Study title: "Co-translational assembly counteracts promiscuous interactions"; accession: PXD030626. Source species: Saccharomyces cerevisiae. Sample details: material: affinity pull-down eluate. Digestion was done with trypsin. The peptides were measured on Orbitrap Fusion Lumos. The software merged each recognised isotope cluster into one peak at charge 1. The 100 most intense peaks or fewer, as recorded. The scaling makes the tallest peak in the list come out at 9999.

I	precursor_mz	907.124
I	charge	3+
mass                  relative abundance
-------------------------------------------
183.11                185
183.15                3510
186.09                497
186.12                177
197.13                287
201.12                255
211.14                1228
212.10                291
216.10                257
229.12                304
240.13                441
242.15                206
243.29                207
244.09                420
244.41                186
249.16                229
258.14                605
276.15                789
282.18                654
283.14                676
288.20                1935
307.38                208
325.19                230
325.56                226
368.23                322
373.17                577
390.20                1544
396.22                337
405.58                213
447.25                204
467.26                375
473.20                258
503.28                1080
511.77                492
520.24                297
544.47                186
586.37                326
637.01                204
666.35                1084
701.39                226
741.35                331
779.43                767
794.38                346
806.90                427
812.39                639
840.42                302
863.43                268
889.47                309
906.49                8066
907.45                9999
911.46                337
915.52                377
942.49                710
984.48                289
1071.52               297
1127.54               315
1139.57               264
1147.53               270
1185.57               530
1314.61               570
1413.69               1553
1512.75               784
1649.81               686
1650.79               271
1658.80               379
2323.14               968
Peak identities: 276.15 = y2 +EK, 390.20 = y3 +N, 503.28 = y4 +L, 666.35 = y5 +Y, 779.43 = y6 +L, 942.49 = y7 +Y, 1071.52 = y8 +E, 1185.57 = y9 +N, 1314.61 = y10 +E, 1413.69 = y11 +V, 1512.75 = y12 +V, 1649.81 = y13 +H, 186.09 = b3 +GGA, 283.14 = b4 +P, 396.22 = b5 +I, 467.26 = b6 +A, 258.14 = y2-18, 373.17 = y3-17, 368.23 = a5, 183.11 = internal SL-18, 183.15 = internal PI-28, 201.12 = internal SL, 211.14 = internal PI, 216.10 = internal NT, 229.12 = internal VE, 244.09 = internal EN, 282.18 = internal API, 520.24 = internal NEYL
Possible sequences:
1. GGAPIATSNTSLHVVENEYLYLNEK [99%]
Modified residues: none | Molecular formula: C120H187N31O41 | Intensity explained: 40% | Backbone bonds with an ion: 16 of 24 | Taxon: Saccharomyces cerevisiae | Order not shown by the fragments: G1-A3, T7-L12, E24-K25